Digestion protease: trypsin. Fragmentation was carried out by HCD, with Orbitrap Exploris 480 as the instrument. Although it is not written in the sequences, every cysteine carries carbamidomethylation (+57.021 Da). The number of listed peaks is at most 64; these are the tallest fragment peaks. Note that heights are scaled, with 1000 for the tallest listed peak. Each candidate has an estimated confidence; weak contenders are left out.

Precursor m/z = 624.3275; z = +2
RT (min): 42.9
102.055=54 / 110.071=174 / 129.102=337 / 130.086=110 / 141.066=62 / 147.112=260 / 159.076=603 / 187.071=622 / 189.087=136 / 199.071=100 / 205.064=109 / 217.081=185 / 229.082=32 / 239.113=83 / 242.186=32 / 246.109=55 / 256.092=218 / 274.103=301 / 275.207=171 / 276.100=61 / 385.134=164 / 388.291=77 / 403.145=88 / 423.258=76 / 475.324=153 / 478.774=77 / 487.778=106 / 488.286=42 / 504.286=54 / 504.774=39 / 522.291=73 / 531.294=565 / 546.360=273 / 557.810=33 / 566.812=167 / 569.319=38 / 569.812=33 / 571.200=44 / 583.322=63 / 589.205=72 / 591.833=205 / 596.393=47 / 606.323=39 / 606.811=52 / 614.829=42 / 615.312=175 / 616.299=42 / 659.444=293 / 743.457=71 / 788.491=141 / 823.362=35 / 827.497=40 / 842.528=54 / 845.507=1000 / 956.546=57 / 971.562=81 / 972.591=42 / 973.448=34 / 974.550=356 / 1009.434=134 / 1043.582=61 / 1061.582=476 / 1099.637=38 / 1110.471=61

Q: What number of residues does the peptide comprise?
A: Residue count: 12.

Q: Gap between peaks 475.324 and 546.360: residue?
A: The spacing of 71.036 matches alanine (A), whose residue mass is 71.037.

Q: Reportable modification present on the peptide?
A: No, none to report.

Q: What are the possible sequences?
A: DASEGEIASLKK
Confidence: 99%

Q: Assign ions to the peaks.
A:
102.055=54 [immonium E] / 110.071=174 [?] / 129.102=337 [y1-H2O] / 130.086=110 [y1-NH3] / 141.066=62 [?] / 147.112=260 [y1] / 159.076=603 [a2] / 187.071=622 [b2] / 189.087=136 [int SE-CO] / 199.071=100 [int SE-H2O] / 205.064=109 [?] / 217.081=185 [int SE] / 229.082=32 [?] / 239.113=83 [?] / 242.186=32 [int LK] / 246.109=55 [a3] / 256.092=218 [b3-H2O] / 274.103=301 [b3] / 275.207=171 [y2] / 276.100=61 [?] / 385.134=164 [b4-H2O] / 388.291=77 [y3] / 403.145=88 [b4] / 423.258=76 [y8(2+)] / 475.324=153 [y4] / 478.774=77 [y9-H2O(2+)] / 487.778=106 [y9(2+)] / 488.286=42 [?] / 504.286=54 [?] / 504.774=39 [?] / 522.291=73 [y10-H2O(2+)] / 531.294=565 [y10(2+)] / 546.360=273 [y5] / 557.810=33 [y11-H2O(2+)] / 566.812=167 [y11(2+)] / 569.319=38 [?] / 569.812=33 [?] / 571.200=44 [b6-H2O] / 583.322=63 [?] / 589.205=72 [b6] / 591.833=205 [?] / 596.393=47 [?] / 606.323=39 [?] / 606.811=52 [?] / 614.829=42 [?] / 615.312=175 [?] / 616.299=42 [?] / 659.444=293 [y6] / 743.457=71 [?] / 788.491=141 [y7] / 823.362=35 [?] / 827.497=40 [y8-H2O] / 842.528=54 [?] / 845.507=1000 [y8] / 956.546=57 [y9-H2O] / 971.562=81 [?] / 972.591=42 [?] / 973.448=34 [b10] / 974.550=356 [y9] / 1009.434=134 [?] / 1043.582=61 [?] / 1061.582=476 [y10] / 1099.637=38 [?] / 1110.471=61 [?]
Another precursor seems to contribute: M[+15.9949]GAEVFHALKK (2+, m/z 623.83): 205.064 is b2, 276.100 is b3, 743.457 is y6, 842.528 is y7, 971.562 is y8